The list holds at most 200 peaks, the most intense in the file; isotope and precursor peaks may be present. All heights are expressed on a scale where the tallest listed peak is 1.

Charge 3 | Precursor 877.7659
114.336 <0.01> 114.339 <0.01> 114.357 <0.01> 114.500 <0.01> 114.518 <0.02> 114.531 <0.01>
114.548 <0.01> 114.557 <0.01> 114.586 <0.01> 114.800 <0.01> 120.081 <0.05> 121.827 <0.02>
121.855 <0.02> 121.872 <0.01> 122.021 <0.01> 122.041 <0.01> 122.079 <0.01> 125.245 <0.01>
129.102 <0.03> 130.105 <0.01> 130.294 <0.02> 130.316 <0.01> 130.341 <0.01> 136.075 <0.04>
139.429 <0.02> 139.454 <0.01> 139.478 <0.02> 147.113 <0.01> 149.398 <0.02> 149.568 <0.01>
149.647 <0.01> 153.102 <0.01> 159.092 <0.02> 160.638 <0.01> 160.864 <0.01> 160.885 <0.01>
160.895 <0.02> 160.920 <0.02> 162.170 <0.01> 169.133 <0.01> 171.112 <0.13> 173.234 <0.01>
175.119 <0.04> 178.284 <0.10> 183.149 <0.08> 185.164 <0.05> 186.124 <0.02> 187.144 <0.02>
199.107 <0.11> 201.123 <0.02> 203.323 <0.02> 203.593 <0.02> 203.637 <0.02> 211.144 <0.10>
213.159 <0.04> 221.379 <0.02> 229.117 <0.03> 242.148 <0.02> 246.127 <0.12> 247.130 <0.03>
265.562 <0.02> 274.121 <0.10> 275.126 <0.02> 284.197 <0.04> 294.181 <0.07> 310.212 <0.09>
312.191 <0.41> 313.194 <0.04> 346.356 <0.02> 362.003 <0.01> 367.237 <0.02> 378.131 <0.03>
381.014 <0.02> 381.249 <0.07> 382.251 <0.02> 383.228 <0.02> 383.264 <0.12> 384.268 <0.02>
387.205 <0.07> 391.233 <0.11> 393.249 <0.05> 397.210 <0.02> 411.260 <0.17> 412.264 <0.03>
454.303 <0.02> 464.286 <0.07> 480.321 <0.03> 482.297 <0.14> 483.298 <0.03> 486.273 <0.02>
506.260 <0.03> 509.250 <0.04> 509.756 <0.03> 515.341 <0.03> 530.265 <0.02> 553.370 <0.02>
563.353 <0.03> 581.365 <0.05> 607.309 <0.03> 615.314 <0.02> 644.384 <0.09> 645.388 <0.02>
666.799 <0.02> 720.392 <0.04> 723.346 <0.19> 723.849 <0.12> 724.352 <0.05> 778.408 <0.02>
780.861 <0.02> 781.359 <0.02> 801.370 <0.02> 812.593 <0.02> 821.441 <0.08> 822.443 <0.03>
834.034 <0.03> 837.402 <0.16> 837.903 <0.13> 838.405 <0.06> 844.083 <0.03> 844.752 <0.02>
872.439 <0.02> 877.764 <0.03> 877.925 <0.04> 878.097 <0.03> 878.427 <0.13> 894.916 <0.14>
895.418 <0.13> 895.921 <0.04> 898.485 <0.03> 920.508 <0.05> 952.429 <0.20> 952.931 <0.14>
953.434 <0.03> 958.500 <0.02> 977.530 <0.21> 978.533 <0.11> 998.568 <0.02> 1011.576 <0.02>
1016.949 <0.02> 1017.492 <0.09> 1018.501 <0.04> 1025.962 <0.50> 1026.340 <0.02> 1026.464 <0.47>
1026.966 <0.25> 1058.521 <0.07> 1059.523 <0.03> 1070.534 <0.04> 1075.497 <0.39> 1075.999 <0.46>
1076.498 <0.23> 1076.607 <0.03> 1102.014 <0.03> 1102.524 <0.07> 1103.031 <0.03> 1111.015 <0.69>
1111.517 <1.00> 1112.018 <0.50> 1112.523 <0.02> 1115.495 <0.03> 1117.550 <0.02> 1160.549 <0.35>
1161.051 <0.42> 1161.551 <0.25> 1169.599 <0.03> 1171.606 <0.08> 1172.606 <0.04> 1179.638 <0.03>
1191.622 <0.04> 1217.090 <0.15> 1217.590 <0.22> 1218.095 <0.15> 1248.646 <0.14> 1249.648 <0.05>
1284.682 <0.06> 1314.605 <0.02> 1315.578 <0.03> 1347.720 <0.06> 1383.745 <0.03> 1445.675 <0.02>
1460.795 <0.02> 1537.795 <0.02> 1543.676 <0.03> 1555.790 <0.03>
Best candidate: TPLVAVFDDLDIEADEEDELRAR - 0.99
Precursor mass error: +1.8 ppm; Matched intensity: 76%; Backbone bonds with an ion: 16 of 22; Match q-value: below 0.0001; Order not shown by the fragments: E13-D15, E16-D18, L20-A22
Explained peaks: y19²⁺ iso1 1111.517 | y19²⁺ 1111.015 | y17²⁺ 1025.962 | y19²⁺ iso2 1112.018 | y17²⁺ iso1 1026.464 | y18²⁺ iso1 1075.999 | y20²⁺ iso1 1161.051 | b3 312.191 | y18²⁺ 1075.497 | y20²⁺ 1160.549 | y17²⁺ iso2 1026.966 | y20²⁺ iso2 1161.551 | y18²⁺ iso2 1076.498 | y21²⁺ iso1 1217.590 | y16²⁺ 952.429 | y12²⁺ 723.346 | b4 411.260 | y14²⁺ 837.402 | y21²⁺ iso2 1218.095 | y21²⁺ 1217.090 | b5 482.297 | y15²⁺ 894.916 | y16²⁺ iso1 952.931 | y14²⁺ iso1 837.903 | a2 171.112 | y15²⁺ iso1 895.418 | y12²⁺ iso1 723.849 | a4 383.264 | b2 199.107 | int. PL 211.144 | y8 1017.492 | y5 644.384 | int. PLV 310.212 | int. PL-CO 183.149 | b3-H2O 294.181 | int. PLVA 381.249 | b5-H2O 464.286 | y19-H2O²⁺ iso1 1102.524 | y14²⁺ iso2 838.405 | b4-H2O 393.249 | b6 581.365 | int. LV-CO 185.164 | y12²⁺ iso2 724.352 | Imm-F 120.081 | y8 iso1 1018.501 | y1 175.119 | y15²⁺ iso2 895.921 | int. LV 213.159 | y8²⁺ 509.250 | b3 iso1 313.194 | a3 284.197 | precursor³⁺ 877.764 | y19-H2O²⁺ 1102.014 | y9-NH3 1115.495 | y11-NH3 1315.578 | precursor³⁺ iso1 878.097 | b4 iso1 412.264 | y16²⁺ iso2 953.434 | b6-H2O 563.353 | y19-H2O²⁺ iso2 1103.031 | int. DL 229.117 | y4 515.341 | int. FDD 378.131 | y8²⁺ iso1 509.756 | y22³⁺ 844.083 | y13-NH3 1543.676 | b5 iso1 483.298 | int. PLVAV 480.321 | y17-H2O²⁺ 1016.949 | y12 1445.675 | y11²⁺ 666.799 | a5 454.303 | a6 553.370 | a4 iso1 384.268 | y13²⁺ 780.861 | y19²⁺ iso3 1112.523 | int. DL-CO 201.123 | y13²⁺ iso1 781.359 | y5 iso1 645.388 | int. PLVA iso1 382.251

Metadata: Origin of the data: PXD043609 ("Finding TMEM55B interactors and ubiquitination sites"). This sample is of Homo sapiens origin. Experimental condition: strain: U2OS; material: cells; genotype: overexpression of TMEM55B-GFP; extract: GFP immunoprecipitation, gel bands. Proteins were cut into peptides with trypsin. Note that the data were acquired on Orbitrap Fusion Lumos with HCD fragmentation.